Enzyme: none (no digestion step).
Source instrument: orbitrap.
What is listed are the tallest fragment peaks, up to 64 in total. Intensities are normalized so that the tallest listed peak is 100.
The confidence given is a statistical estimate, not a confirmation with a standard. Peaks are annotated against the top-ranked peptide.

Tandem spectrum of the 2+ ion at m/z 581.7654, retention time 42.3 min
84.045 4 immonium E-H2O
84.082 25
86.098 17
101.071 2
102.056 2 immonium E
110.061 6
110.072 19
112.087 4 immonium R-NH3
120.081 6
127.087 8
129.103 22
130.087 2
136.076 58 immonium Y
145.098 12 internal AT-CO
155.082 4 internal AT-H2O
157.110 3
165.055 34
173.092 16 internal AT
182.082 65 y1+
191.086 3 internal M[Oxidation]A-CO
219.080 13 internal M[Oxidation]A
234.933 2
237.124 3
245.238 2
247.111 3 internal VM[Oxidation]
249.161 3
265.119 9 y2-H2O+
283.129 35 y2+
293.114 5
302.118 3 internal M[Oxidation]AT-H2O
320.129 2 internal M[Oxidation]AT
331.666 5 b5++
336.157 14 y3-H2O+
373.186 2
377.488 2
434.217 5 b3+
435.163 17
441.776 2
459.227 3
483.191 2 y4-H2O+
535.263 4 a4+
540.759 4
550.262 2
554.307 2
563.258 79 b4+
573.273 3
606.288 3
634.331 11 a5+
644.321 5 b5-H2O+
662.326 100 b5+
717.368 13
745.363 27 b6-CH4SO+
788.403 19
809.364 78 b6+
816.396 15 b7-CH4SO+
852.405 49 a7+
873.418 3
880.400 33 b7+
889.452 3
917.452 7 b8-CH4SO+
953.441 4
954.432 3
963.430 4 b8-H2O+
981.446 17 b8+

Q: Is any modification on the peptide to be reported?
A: Yep: oxidation on M6.

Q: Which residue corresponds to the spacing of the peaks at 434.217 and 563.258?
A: For a gap of 129.041, the match is glutamate (E), with residue mass 129.043.

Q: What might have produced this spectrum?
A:
  RYNEVM[Oxidation]ATY, 99%

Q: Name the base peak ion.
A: m/z 662.326 is assigned as b5+, that is, the first 5 residues (RYNEV), charge 1+.